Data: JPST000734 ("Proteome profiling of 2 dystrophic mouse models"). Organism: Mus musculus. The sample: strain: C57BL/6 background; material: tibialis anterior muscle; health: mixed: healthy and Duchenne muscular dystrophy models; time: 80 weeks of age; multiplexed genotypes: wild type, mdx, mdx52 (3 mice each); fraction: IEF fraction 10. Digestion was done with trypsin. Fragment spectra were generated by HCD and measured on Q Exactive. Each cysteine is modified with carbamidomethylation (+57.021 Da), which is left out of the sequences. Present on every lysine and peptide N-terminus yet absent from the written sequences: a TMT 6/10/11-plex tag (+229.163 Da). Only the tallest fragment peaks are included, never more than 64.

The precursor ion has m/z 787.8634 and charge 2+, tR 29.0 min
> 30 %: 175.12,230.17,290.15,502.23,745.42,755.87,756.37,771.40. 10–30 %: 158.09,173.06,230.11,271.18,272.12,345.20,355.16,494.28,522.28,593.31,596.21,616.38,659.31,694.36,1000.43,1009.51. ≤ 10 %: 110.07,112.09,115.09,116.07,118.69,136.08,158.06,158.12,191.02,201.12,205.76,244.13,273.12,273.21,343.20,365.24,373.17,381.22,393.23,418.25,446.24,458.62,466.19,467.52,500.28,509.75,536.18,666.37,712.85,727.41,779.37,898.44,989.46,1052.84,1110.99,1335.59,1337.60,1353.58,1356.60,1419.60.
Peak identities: 175.12 is y1+, 290.15 is y2+, 393.23 is b1+, 522.28 is b2+, 593.31 is b3+, 694.36 is b4+, 1009.51 is b7+, 158.09 is y1-NH3+, 273.12 is y2-NH3+, 502.23 is y4-CH4SO+, 989.46 is y9-CH4SO+, 365.24 is a1+, 494.28 is a2+, 666.37 is a4+, 755.87 is prec-CH4SO++, 112.09 is Imm-R-NH3, 136.08 is Imm-Y, 230.17 is tag ion, 756.37 is prec-CH4SO++ M+1
Match: YEATISDM(ox)EDR (confidence 99%)
Mods: oxidation on M8
Molecular formula: C62[13C]4H104N15[15N]O26S
Precursor error: -0.7 ppm
Matched intensity: 53%
Neutral mass: 1573.712 Da
Order not fixed by the main ion series: I5-D7, M8-E9